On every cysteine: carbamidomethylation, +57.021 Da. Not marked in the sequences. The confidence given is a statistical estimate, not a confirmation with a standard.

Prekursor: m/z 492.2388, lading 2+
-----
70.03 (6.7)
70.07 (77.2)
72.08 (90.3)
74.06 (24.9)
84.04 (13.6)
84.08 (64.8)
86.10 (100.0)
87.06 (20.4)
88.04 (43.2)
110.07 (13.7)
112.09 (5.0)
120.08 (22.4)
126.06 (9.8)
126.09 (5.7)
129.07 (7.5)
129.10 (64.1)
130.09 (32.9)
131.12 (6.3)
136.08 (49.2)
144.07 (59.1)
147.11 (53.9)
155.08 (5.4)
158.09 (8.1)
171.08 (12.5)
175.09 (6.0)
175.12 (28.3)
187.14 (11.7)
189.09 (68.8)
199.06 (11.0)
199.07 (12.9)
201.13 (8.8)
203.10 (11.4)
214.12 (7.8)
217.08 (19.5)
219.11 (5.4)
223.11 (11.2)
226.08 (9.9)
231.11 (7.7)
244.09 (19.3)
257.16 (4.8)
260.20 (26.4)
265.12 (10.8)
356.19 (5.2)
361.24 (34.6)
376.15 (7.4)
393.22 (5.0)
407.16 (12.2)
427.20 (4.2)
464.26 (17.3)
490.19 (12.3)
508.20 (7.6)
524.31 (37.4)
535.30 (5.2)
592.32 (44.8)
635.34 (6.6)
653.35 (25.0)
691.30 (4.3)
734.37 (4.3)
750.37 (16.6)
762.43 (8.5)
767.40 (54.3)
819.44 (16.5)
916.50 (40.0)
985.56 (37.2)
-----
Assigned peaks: {"y1+ +K": 147.11, "y2+ +L": 260.20, "y3+ +T": 361.24, "y4+ +Y": 524.31, "y5+ +E": 653.35, "y6+ +N": 767.40, "b2+ +DT": 217.08, "y1-H2O+": 129.10, "y1-NH3+": 130.09, "y5-H2O+": 635.34, "y6-NH3+": 750.37, "b2-H2O+": 199.07, "a1+": 88.04, "a2+": 189.09, "internal-NEY": 407.16, "internal-TNEY": 508.20, "imm. T": 74.06, "imm. E-H2O": 84.04, "imm. K-NH3": 84.08, "imm. L/I": 86.10, "imm. N": 87.06, "imm. Y": 136.08}
Peptide candidates:
  DTNEYTLK (confident)
Mods: none; Elemental formula: C42H66N10O17; Precursor error: +2.3 ppm; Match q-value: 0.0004; Residues whose order the peaks leave open: D1-T2

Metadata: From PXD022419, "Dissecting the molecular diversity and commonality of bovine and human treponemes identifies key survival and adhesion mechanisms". Experimental condition: organism: Treponema phagedenis; material: cell pellet. Enzyme used for proteolysis: trypsin. The mass spectrometer was Q Exactive.